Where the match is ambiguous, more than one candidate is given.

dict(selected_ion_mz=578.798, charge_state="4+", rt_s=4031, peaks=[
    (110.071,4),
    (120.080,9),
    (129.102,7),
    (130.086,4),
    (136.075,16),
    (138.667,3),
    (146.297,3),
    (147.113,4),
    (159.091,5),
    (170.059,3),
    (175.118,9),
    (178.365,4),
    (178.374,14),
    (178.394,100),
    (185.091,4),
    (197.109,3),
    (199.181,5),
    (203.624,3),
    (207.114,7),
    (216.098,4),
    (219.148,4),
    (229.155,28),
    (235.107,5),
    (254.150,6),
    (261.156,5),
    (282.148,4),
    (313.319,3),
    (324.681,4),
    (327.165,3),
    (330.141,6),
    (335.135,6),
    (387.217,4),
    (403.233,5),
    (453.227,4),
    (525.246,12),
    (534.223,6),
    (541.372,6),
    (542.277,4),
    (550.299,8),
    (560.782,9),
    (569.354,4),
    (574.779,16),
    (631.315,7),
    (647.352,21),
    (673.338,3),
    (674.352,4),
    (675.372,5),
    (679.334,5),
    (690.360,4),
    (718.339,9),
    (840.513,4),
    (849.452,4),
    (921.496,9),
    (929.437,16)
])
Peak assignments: 175.118 -> y1 +R; 403.233 -> y3 +LD; 550.299 -> y4 +F; 647.352 -> y5 +P; 849.452 -> y7 +TT; 542.277 -> b4; 679.334 -> b5 +H; 525.246 -> b9++; 574.779 -> b10++ +V; 631.315 -> b11++ +I; 110.071 -> H immonium; 120.080 -> F immonium
Proposed peptide: [Carbamidomethyl]-HFSIHPDTGVITTTTPFLDR
ID confidence: tentative, 55%
Other contenders: H[Carbamidomethyl]FSIHPDTGVITTTTPFLDR (speculative, 15%)
The site of the modification is ambiguous.
Observed mass: 2311.163 Da

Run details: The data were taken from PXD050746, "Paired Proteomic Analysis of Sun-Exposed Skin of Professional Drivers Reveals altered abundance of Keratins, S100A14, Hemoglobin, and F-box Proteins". Species of origin: Homo sapiens. Sample details: material: facial skin (microdermabrasion sample). The proteins underwent trypsin digestion. Mass spectrometer Orbitrap Fusion Lumos, fragmentation HCD.